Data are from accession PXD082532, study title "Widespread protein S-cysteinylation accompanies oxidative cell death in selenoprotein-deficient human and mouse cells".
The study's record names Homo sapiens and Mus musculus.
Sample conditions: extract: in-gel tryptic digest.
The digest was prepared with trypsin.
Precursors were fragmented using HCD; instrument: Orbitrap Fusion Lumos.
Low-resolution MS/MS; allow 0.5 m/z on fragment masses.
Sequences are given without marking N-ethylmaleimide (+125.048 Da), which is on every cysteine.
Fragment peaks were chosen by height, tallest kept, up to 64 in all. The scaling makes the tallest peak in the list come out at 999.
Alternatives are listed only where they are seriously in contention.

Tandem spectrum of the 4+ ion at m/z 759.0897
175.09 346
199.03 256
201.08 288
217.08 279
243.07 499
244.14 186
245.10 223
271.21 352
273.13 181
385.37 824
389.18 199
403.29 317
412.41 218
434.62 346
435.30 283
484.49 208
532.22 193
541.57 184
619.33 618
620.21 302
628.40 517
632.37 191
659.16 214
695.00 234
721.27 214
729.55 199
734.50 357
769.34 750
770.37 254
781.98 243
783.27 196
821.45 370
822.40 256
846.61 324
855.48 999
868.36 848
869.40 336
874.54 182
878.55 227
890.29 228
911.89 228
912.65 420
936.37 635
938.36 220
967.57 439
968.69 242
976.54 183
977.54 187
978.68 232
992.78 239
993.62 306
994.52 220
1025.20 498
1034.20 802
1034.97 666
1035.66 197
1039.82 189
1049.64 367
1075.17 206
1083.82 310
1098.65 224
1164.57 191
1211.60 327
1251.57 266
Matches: {"DLGHAQM(+15.99)VVDELFSSHSDLDSDSELDR": "99%"}
Elemental formula: C125H193N35O51S
Calculated monoisotopic mass: 3032.3305 Da
Intensity explained: 54%
Bond coverage: 17 of 26
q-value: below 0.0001
Species: Homo sapiens
Residues the ladder does not order: D1-M7, D18-L19, L25-D26
Fragment ions: y1 = 175.09, y3 = 403.29, y4 = 532.22, y5 = 619.33, y6 = 734.50, y7 = 821.45, y8 = 936.37, y10 = 1164.57, y11 = 1251.57, y12^2 = 695.00, y14^2 = 781.98, y15^2 = 855.48, y16^2 = 911.89, y17^2 = 976.54, y18^2 = 1034.20, y19^2 = 1083.82, b7 = 769.34, b7^2 = 385.37, b8 = 868.36, b9 = 967.57, b9^2 = 484.49, b11 = 1211.60, y2-NH3 = 273.13, y13-H2O^2 = 729.55, b19^2 or y9 = 1049.64, y5 13C = 620.21, b7 13C = 770.37, b8 13C = 869.40, b9 13C = 968.69